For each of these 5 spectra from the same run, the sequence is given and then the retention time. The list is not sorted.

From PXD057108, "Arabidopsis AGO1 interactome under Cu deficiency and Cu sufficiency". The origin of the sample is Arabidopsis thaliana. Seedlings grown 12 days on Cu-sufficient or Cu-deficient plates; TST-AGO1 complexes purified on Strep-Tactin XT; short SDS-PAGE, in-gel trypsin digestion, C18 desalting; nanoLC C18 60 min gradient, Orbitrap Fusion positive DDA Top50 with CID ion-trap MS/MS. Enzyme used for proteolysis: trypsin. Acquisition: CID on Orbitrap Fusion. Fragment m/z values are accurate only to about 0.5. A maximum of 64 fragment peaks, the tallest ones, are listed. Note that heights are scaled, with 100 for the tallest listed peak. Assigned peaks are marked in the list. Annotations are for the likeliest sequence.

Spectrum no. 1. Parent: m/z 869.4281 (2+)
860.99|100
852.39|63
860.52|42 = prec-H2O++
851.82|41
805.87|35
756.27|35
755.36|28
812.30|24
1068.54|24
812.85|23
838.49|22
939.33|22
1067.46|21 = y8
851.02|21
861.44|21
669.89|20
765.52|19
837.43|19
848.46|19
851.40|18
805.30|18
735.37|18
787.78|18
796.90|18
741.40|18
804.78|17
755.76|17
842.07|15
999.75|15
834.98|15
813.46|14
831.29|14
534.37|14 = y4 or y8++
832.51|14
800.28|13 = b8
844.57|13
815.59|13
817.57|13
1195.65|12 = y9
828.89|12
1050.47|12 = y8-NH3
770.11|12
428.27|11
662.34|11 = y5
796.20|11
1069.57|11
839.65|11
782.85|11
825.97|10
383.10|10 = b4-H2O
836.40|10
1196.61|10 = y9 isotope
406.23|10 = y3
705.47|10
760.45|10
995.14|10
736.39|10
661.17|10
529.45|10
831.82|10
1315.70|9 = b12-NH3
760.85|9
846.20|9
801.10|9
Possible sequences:
- EAAEAAKEFEKQMQK	secure, 99%
Recorded at 36.0 min

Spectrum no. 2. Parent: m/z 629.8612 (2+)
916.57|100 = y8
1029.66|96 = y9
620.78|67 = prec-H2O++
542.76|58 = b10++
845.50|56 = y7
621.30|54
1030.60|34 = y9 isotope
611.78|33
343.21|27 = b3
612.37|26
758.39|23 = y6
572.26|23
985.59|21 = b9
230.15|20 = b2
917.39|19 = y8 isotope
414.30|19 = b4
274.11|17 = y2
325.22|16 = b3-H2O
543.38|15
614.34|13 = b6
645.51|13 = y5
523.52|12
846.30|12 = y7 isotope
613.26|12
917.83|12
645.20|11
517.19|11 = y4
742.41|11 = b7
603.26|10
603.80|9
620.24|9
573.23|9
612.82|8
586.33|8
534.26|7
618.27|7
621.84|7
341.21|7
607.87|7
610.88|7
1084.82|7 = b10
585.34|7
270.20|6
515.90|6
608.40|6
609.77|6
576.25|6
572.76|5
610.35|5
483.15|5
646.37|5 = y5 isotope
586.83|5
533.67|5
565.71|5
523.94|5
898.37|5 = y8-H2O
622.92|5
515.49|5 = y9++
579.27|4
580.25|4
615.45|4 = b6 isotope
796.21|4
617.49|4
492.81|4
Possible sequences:
- TKIASLQNEVR	secure, 99%
Recorded at 32.0 min

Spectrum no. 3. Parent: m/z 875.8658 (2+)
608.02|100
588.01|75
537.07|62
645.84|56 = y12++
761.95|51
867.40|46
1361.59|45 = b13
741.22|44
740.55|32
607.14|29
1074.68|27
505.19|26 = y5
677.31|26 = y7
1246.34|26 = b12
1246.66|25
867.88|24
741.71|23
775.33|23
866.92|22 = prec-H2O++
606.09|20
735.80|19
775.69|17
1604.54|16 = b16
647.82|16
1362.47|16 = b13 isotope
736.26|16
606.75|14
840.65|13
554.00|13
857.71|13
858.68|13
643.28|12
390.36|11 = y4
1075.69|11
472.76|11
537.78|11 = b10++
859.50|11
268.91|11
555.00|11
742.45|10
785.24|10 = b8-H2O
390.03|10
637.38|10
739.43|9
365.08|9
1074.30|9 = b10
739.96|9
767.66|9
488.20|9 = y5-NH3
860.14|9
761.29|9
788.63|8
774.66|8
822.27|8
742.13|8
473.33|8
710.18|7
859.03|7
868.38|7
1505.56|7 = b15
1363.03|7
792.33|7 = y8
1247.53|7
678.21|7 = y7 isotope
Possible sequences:
- SNSGDNNNRDGDDGSVK	secure, 99%
Recorded at 16.3 min

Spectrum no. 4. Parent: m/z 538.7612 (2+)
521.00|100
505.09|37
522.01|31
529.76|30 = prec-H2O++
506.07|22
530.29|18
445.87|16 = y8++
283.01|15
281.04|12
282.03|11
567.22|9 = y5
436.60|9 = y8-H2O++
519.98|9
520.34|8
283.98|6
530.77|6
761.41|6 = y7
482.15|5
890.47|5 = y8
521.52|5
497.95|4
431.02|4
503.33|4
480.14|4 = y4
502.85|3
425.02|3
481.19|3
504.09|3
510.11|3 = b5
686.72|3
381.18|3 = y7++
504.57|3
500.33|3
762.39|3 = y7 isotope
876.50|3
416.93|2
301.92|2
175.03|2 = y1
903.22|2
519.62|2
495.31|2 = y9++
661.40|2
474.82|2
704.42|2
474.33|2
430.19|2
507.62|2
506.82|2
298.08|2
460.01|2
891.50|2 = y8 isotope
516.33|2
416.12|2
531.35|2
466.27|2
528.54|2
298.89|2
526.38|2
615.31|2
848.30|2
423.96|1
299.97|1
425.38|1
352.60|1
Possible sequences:
- SVEGHSFTGR	secure, 99%
Recorded at 25.1 min

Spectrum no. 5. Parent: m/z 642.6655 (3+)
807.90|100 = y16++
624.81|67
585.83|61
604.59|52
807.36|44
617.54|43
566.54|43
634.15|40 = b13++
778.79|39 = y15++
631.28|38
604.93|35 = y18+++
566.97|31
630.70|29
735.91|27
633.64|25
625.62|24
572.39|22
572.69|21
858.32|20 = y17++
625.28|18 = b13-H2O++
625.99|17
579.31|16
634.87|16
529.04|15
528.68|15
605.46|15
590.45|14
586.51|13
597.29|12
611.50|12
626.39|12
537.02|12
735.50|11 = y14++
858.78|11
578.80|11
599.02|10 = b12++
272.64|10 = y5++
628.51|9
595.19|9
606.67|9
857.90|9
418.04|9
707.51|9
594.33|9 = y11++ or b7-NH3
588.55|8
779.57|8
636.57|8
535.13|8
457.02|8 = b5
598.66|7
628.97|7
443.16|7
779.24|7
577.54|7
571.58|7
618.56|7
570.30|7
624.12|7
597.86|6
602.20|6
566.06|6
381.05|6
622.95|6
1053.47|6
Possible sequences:
- NPTGSGPQSVDRADAVAKR	secure, 99%
Recorded at 26.4 min